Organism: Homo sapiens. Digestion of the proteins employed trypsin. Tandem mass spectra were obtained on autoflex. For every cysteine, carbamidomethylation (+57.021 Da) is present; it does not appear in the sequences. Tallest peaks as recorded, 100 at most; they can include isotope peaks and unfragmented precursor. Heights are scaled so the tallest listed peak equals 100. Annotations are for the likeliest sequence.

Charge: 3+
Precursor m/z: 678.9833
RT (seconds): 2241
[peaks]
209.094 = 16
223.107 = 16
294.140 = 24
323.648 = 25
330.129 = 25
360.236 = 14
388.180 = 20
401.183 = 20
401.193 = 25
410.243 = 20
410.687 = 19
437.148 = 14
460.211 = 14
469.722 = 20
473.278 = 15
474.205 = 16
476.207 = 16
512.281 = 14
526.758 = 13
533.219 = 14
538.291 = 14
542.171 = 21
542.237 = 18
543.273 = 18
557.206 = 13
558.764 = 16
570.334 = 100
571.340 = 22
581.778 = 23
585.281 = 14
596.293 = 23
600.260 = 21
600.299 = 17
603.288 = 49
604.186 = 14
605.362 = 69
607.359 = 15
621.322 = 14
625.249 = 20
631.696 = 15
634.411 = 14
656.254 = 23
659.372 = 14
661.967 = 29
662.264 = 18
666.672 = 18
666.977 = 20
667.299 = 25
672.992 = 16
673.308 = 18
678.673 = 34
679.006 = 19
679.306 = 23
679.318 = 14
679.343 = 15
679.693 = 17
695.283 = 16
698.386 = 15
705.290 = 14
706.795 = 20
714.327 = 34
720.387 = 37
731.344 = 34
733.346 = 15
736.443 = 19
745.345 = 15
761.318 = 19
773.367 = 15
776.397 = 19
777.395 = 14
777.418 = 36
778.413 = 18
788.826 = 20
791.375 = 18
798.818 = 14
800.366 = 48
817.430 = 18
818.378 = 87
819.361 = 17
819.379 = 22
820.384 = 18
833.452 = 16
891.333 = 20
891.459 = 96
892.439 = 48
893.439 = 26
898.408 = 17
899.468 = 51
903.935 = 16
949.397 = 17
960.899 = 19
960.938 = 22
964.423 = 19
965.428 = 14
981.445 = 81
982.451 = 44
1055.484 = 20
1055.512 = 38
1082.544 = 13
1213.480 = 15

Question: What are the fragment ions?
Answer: y5 605.362; y6 +D 720.387; y7 +G 777.418; y8 +N 891.459; b5 603.288; b6 +Q 731.344; b7 +S 818.378; b8 +Y 981.445; b5-H2O 585.281; b6-NH3 714.327; b7-H2O 800.366; b7-NH3++ 401.183; b8-NH3 964.423; b12-H2O++ 706.795; precursor-H2O+++ 672.992; precursor-NH3+++ 673.308; b7 iso1 819.379; b7 iso2 820.384; b8-NH3 iso1 965.428; b8 iso1 982.451

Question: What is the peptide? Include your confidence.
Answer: KLCNSQSYYNGDPFITK
Match probability: 99%
Looks chimeric with: NEEQHFYWGGSQPGIQR (3+, m/z 678.31): y4 473.278; y5 570.334; y6 698.386; y9 899.468